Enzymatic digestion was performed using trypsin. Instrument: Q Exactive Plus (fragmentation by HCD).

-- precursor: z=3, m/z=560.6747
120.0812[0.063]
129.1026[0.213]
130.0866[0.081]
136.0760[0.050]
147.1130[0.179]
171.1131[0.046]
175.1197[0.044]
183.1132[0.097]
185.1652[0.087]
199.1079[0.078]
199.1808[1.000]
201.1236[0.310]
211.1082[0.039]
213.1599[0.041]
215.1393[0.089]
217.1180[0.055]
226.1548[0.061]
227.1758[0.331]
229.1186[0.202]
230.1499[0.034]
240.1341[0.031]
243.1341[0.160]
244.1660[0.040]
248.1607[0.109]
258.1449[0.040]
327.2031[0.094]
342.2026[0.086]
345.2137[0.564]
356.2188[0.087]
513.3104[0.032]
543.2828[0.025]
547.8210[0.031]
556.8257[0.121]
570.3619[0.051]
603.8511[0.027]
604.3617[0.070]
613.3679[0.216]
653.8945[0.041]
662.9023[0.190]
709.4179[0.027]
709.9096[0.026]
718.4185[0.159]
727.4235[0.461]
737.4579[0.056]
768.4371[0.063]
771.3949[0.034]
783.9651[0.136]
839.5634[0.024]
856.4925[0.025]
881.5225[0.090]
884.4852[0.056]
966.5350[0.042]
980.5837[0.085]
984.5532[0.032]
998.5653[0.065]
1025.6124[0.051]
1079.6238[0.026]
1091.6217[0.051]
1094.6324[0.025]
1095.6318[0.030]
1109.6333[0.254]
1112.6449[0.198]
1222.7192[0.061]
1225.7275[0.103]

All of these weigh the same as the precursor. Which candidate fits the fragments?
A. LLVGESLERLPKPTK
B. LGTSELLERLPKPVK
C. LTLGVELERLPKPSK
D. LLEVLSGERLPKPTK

D
The b and y ions that match come to 8 for A, 5 for B, 4 for C and 16 for D.

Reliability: 0.99
Peaks accounted for: 129.1026 -> y1-H2O | 130.0866 -> y1-NH3 | 147.1130 -> y1 | 171.1131 -> int PT-CO | 183.1132 -> int LS-H2O | 185.1652 -> int VL-CO | 199.1079 -> int PT | 199.1808 -> a2 | 201.1236 -> int LS | 211.1082 -> int EV-H2O | 213.1599 -> int VL | 215.1393 -> int LE-CO | 226.1548 -> int PK | 227.1758 -> b2 | 229.1186 -> int EV | 230.1499 -> y2-H2O | 240.1341 -> int LSG-H2O | 243.1341 -> int LE | 248.1607 -> y2 | 258.1449 -> int LSG | 327.2031 -> y3-H2O | 342.2026 -> int LEV | 345.2137 -> y3 | 356.2188 -> b3 | 513.3104 -> y9++ | 547.8210 -> y10-H2O++ | 556.8257 -> y10++ | 570.3619 -> y5 | 604.3617 -> b11++ | 613.3679 -> y11++ | 653.8945 -> y12-H2O++ | 662.9023 -> y12++ | 718.4185 -> y13-H2O++ | 727.4235 -> y13++ | 783.9651 -> y14++ | 1025.6124 -> y9 | 1094.6324 -> y10-H2O | 1095.6318 -> y10-H2O M+1 | 1112.6449 -> y10 | 1225.7275 -> y11